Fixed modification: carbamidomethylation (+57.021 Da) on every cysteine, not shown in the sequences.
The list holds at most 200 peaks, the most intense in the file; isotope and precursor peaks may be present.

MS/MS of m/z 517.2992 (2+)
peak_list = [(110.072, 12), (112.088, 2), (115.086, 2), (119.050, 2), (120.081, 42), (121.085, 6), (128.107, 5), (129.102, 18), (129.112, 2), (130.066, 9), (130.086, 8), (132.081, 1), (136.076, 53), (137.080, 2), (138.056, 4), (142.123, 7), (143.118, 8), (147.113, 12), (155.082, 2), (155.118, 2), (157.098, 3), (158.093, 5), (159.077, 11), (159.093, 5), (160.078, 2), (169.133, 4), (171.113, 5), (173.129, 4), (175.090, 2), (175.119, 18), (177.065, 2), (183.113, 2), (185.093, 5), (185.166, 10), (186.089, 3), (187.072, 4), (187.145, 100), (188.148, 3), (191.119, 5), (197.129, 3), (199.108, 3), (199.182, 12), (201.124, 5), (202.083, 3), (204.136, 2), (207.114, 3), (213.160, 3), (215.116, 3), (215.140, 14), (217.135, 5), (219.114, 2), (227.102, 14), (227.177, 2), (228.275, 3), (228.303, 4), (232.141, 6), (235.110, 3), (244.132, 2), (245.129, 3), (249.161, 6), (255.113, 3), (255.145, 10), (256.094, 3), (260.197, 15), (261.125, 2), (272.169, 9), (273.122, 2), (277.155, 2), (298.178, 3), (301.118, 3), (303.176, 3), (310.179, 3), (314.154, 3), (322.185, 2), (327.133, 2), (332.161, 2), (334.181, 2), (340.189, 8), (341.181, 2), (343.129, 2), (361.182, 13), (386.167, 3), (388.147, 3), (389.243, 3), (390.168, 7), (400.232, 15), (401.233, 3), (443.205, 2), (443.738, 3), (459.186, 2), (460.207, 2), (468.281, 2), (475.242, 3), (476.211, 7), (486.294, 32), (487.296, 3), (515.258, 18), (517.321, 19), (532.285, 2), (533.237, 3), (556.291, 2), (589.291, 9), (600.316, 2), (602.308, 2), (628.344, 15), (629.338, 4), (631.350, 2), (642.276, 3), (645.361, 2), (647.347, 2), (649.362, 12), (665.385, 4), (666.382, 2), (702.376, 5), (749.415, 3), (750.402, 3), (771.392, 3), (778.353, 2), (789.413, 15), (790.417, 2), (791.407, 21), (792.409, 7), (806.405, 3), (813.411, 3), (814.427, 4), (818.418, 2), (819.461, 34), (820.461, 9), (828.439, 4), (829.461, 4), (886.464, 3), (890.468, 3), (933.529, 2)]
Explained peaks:
147.11,y1 +K
260.20,y2 +I
389.24,y3 +E
486.29,y4 +P
649.36,y5 +Y
819.46,y7 +GI
215.14,b2 +TI
645.36,b6
129.10,y1-H2O
130.09,y1-NH3
468.28,y4-H2O
631.35,y5-H2O
197.13,b2-H2O
187.15,a2
340.19,internal-PEI
390.17,internal-YPE
136.08,imm Y
137.08,imm Y M+1
188.15,a2 M+1
487.30,y4 M+1
820.46,y7 M+1
Candidate: TIGIYPEIK
Match probability: 0.99
Modified residues: none
Calculated mass: 1032.5855 Da
Mass error: -1.6 ppm
Explained intensity: 38%
Bond coverage: 6 of 8
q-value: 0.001
Protein: glycerophosphodiester phosphodiesterase (BmGlpQ, Q7YZB5)
Species: Bombyx mori
Observed mass: 1032.584 Da
Order not shown by the fragments: T1-I2, G3-I4

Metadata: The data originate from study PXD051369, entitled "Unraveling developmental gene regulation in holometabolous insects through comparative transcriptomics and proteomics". The sample was taken from Bombyx mori. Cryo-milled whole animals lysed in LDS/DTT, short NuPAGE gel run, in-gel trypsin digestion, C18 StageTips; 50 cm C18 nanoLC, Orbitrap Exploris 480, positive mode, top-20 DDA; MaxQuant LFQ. Recorded for this sample: material: whole animal; time: pupa, day 3 post-pupation; stage: pupa. Enzymatic digestion was performed using trypsin. Note that the data were acquired on Orbitrap Exploris 480 with HCD fragmentation.